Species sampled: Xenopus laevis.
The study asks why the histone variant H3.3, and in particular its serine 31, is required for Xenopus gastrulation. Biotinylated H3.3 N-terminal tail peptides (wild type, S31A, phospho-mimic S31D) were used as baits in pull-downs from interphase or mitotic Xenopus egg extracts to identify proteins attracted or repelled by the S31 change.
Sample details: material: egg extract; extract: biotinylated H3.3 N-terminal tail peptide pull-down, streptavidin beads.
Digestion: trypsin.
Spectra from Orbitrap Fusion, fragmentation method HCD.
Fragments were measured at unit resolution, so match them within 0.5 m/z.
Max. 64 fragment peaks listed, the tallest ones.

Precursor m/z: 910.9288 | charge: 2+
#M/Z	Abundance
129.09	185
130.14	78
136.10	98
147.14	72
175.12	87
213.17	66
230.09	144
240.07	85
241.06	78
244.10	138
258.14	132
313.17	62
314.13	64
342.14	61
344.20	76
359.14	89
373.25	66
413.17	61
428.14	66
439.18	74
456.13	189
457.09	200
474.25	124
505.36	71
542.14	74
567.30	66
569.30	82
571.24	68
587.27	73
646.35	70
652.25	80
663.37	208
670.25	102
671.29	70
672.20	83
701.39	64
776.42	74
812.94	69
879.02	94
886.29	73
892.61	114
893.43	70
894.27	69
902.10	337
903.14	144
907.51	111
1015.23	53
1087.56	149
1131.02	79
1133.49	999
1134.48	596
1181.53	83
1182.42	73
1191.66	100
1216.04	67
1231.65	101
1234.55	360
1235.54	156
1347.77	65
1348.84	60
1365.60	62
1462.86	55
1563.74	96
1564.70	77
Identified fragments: y(1) = 175.12 | a(2) = 230.09 | b(2)-H2O = 240.07 | b(2) = 258.14 | b(3)-NH3 = 342.14 | y(2)-NH3 = 344.20 | b(3) = 359.14 | b(4)-H2O = 456.13 | b(4)-NH3 = 457.09 | b(4) = 474.25 | y(4) = 505.36 | y(10)²⁺ = 567.30 | b(5)-H2O = 569.30 | b(5) = 587.27 | y(6)-NH3 = 646.35 | y(6) = 663.37 | b(6)-H2O = 670.25 | y(7) = 776.42 | precursor-H2O²⁺ = 902.10 | y(8) = 907.51 | y(10) = 1133.49 | y(10) isotope = 1134.48 | y(11) = 1234.55 | y(11) isotope = 1235.54 | y(12) = 1347.77 | y(12) isotope = 1348.84 | y(14) = 1563.74 | y(14) isotope = 1564.70
Candidates:
1) QETDLTPEMIASGSWR (secure, 99%)
Elemental formula: C77H121N21O28S | Matched intensity: 61% | Bond coverage: 10 of 15 | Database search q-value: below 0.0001 | Observed mass: 1819.843 Da